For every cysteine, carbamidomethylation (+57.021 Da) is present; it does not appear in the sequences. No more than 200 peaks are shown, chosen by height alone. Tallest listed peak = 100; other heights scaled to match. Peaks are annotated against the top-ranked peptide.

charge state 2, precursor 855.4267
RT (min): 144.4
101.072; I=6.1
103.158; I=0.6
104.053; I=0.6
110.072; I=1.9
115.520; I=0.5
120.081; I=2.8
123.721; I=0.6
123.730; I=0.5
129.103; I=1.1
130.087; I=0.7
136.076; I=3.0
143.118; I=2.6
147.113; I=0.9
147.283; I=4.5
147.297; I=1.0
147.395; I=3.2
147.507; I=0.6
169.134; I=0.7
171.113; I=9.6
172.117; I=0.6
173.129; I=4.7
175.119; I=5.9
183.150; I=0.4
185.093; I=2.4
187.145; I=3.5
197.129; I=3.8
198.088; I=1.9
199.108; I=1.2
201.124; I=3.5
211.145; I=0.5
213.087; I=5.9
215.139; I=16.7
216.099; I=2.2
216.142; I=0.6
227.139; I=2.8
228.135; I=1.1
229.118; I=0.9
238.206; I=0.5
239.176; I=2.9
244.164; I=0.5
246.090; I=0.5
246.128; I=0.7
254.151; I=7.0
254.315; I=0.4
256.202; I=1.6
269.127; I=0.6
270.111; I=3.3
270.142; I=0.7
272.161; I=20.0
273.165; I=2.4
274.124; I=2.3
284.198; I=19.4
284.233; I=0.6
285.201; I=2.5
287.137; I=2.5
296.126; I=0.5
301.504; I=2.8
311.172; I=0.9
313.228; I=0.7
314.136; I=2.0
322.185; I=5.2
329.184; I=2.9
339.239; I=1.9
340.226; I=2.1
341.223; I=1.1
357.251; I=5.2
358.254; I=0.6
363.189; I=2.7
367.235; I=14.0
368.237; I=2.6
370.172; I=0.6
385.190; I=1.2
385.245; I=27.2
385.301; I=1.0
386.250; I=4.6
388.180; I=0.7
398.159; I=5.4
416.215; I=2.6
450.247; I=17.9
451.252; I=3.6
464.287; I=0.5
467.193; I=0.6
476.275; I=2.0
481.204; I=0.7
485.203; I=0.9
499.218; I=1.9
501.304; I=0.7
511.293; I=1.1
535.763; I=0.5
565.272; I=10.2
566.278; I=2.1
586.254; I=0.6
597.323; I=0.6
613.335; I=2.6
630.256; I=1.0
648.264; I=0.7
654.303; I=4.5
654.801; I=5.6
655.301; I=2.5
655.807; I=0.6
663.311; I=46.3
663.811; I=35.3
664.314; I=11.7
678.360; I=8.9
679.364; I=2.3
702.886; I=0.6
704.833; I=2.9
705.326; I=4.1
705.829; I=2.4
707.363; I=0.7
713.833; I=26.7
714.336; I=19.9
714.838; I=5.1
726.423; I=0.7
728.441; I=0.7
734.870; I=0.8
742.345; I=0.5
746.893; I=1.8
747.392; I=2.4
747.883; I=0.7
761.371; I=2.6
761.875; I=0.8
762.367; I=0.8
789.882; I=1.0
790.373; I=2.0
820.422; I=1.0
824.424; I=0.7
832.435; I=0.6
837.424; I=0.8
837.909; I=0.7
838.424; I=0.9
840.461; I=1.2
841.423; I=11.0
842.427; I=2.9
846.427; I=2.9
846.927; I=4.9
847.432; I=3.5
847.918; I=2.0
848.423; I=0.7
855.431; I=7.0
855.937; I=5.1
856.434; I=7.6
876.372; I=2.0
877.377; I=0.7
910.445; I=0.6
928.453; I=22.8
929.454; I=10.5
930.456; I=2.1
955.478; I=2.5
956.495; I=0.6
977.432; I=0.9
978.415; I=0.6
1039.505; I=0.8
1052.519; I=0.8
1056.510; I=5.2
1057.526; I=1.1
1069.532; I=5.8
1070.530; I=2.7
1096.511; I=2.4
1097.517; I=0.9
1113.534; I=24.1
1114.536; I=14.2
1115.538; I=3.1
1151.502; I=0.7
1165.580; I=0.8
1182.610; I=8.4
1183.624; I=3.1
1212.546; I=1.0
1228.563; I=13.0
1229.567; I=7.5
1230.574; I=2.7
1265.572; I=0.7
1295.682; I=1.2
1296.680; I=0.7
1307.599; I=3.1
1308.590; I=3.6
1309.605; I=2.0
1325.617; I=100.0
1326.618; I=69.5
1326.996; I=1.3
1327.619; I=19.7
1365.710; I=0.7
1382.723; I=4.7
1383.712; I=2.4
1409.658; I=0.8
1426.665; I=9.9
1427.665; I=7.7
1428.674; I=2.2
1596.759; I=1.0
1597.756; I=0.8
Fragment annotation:
175.12,y1 +R
322.19,y2 +F
450.25,y3 +Q
565.27,y4 +D
678.36,y5 +L
841.42,y6 +Y
928.45,y7 +S
1056.51,y8 +Q
1113.53,y9 +G
1228.56,y10 +D
1325.62,y11 +P
663.31,y11²⁺
1426.67,y12 +T
713.83,y12²⁺
1596.76,y14 +GI
171.11,b2 +LG
284.20,b3 +I
385.25,b4 +T
597.32,b6 +PD
910.45,y7-H2O
1096.51,y9-NH3
1307.60,y11-H2O
1308.59,y11-NH3
654.30,y11-H2O²⁺
654.80,y11-NH3²⁺
704.83,y12-H2O²⁺
705.33,y12-NH3²⁺
761.37,y13-H2O²⁺
789.88,y14-H2O²⁺
790.37,y14-NH3²⁺
367.24,b4-H2O
464.29,b5-H2O
143.12,a2
256.20,a3
357.25,a4
846.43,precursor-H2O²⁺
855.43,precursor²⁺
185.09,internal PD-CO
187.15,internal IT-CO
197.13,internal IT-H2O
198.09,internal QS-H2O
199.11,internal TP
213.09,internal PD
215.14,internal IT
216.10,internal QS
229.12,internal LD
254.15,internal GIT-H2O
270.11,internal PDG
272.16,internal GIT
296.13,internal TPD-H2O
314.14,internal TPD
485.20,internal PDGQS
648.26,internal PDGQSY
101.07,imm Q
120.08,imm F
136.08,imm Y
172.12,b2 M+1
216.14,internal IT M+1
273.17,internal GIT M+1
285.20,b3 M+1
358.25,a4 M+1
368.24,b4-H2O M+1
386.25,b4 M+1
451.25,y3 M+1
566.28,y4 M+1
655.30,y11-NH3²⁺ M+1
655.81,y11-NH3²⁺ M+2
663.81,y11²⁺ M+1
664.31,y11²⁺ M+2
679.36,y5 M+1
705.83,y12-NH3²⁺ M+1
714.34,y12²⁺ M+1
714.84,y12²⁺ M+2
761.88,y13-H2O²⁺ M+1
842.43,y6 M+1
846.93,precursor-H2O²⁺ M+1
847.43,precursor-H2O²⁺ M+2
855.94,precursor²⁺ M+1
856.43,precursor²⁺ M+2
929.45,y7 M+1
930.46,y7 M+2
1097.52,y9-NH3 M+1
1114.54,y9 M+1
1115.54,y9 M+2
1229.57,y10 M+1
1230.57,y10 M+2
1326.62,y11 M+1
1327.62,y11 M+2
1427.67,y12 M+1
1428.67,y12 M+2
1597.76,y14 M+1
Interpretation: LGITPDGQSYLDQFR
Est. probability: 95%
Competing matches: none found
Modifications: none
Chemical formula: C76H116N20O25
Calculated mass: 1708.8420 Da
Observed mass: 1708.839 Da
Another precursor seems to contribute: SLQSILNDNLHLSEK, charge 2, m/z 855.96; its peaks: y1 147.11, b2 201.12, b3 329.18, y3 363.19, b4 416.22, y4 476.28, y5 613.34, y7 840.46, y9 1069.53, y10 1182.61, y12 1382.72

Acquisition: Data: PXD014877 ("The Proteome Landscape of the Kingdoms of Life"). Experimental condition: organism: Gallus gallus; fraction: high-pH fraction 7. Enzymatic digestion was performed using trypsin. Instrument: Q Exactive (fragmentation by HCD).